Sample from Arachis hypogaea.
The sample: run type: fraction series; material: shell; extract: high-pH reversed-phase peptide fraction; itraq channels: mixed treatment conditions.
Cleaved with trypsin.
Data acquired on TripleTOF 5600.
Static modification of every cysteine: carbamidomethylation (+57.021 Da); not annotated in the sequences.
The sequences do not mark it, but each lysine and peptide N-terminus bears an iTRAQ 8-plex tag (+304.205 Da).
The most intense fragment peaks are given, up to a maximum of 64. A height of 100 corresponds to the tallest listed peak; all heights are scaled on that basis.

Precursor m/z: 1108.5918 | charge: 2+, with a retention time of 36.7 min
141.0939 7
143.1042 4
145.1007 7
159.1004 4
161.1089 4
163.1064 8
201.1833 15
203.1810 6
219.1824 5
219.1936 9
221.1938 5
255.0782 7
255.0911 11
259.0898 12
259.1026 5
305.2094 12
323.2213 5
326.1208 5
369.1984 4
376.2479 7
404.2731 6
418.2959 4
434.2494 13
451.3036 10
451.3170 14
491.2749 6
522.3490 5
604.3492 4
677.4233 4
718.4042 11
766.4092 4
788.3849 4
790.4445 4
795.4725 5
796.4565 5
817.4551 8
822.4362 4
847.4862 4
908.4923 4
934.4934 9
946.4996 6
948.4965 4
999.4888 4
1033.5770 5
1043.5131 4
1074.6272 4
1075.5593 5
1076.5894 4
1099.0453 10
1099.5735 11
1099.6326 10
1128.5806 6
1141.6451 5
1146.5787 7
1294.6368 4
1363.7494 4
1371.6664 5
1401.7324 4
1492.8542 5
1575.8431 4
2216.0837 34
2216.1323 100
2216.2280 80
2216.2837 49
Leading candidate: EGINVEEAFQCIAK
Estimated probability: 0.99
Chemical formula: C83[13C]14H158N24[15N]2O30S | Theoretical neutral mass: 2215.1768 Da | Explained intensity: 17% | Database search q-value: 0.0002 | Precursor neutral mass: 2215.169 Da | Residues whose order the peaks leave open: V5-E6, F9-Q10, C11-I12
Annotation:
  305.2094 cleaved tag
  434.2494 b1
  451.3170 y1
  491.2749 b2
  522.3490 y2
  604.3492 b3
  718.4042 b4
  795.4725 y4
  946.4996 b6
  1075.5593 b7
  1099.5735 prec-H2O++
  1128.5806 b8-H2O
  1141.6451 y7
  1146.5787 b8